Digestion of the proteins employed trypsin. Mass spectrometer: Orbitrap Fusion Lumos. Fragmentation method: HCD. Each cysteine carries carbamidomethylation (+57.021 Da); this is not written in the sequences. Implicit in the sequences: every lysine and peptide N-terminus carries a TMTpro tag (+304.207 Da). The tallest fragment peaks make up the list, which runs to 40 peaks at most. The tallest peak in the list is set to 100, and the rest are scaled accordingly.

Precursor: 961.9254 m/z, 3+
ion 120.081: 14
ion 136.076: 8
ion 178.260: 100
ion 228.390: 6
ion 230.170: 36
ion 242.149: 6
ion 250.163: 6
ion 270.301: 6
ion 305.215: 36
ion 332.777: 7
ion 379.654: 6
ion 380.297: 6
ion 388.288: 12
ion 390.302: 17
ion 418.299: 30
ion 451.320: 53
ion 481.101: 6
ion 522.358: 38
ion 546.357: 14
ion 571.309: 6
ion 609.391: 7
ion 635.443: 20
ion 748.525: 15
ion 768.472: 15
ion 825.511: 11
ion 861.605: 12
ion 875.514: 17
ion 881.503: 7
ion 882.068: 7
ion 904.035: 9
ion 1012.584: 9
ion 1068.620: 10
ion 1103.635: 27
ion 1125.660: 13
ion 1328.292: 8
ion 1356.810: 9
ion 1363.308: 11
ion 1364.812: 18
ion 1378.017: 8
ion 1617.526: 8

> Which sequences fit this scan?
IQSLELDKLGTSELLLAK (99%)

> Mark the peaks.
[(451.320, "y1"), (522.358, "y2"), (305.215, "cleaved tag"), (418.299, "b1"), (1103.635, "b7"), (635.443, "y3"), (875.514, "b5"), (390.302, "a1"), (768.472, "b8^2"), (748.525, "y4"), (546.357, "b2"), (861.605, "y5"), (1068.620, "b14^2"), (904.035, "b11^2"), (882.068, "y11-18^2")]

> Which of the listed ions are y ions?
y1, y2, y3, y4 and y5.

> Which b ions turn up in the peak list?
b1, b2, b5, b7, b8, b11 and b14.

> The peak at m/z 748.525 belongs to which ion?
The ion observed at m/z 748.525 is y4. It represents the last 4 residues (LLAK), charge 1+.

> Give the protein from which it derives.
Arf-GAP with SH3 domain, ANK repeat and PH domain-containing protein 1 (Asap1, Q9QWY8), residues 506 to 523.